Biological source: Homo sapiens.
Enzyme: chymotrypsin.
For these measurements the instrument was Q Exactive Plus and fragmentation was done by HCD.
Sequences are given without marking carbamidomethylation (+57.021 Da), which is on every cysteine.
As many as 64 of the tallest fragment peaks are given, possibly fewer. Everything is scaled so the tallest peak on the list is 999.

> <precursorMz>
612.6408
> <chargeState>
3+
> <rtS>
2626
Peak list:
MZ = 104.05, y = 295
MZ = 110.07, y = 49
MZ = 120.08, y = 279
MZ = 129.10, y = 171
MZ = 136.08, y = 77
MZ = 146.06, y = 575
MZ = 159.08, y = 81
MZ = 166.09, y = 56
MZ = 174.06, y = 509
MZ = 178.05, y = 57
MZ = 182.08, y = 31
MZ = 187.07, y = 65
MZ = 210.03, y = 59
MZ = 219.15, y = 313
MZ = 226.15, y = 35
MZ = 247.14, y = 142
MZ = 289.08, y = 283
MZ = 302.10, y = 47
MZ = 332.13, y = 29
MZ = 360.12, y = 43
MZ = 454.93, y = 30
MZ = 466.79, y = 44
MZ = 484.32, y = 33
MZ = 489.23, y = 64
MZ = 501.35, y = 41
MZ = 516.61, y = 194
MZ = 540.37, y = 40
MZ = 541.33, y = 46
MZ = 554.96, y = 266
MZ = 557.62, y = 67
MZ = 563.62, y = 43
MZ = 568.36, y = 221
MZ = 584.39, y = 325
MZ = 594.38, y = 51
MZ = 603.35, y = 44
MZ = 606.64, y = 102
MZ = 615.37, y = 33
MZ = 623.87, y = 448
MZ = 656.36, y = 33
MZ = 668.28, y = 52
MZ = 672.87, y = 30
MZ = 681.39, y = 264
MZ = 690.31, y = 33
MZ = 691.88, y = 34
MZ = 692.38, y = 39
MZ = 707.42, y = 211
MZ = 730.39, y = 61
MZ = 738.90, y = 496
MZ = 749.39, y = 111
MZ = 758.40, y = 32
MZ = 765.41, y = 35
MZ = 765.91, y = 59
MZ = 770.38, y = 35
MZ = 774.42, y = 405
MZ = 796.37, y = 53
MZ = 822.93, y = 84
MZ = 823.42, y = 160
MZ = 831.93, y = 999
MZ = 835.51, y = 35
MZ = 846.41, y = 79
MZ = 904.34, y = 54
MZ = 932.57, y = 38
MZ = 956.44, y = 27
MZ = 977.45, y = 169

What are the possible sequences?
  (ac)-MDADDSRAPKGSLRKF - high, 99%

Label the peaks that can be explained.
166.09	y(1) +F
707.42	y(6)
835.51	y(7) +K
932.57	y(8) +P
466.79	y(8)++
623.87	y(11)++ +SRA
681.39	y(12)++ +D
738.90	y(13)++ +D
774.42	y(14)++ +A
516.61	y(14)+++
831.93	y(15)++ +D
554.96	y(15)+++
174.06	b(1) +(ac)-M
289.08	b(2) +D
360.12	b(3) +A
904.34	b(8)
672.87	y(12)-NH3++
730.39	y(13)-NH3++
765.41	y(14)-H2O++
765.91	y(14)-NH3++
822.93	y(15)-H2O++
823.42	y(15)-NH3++
146.06	a(1)
332.13	a(3)
606.64	p-H2O+++
159.08	internal DA-CO
187.07	internal DA
226.15	internal PK
302.10	internal DAD
104.05	Imm-M
120.08	Imm-F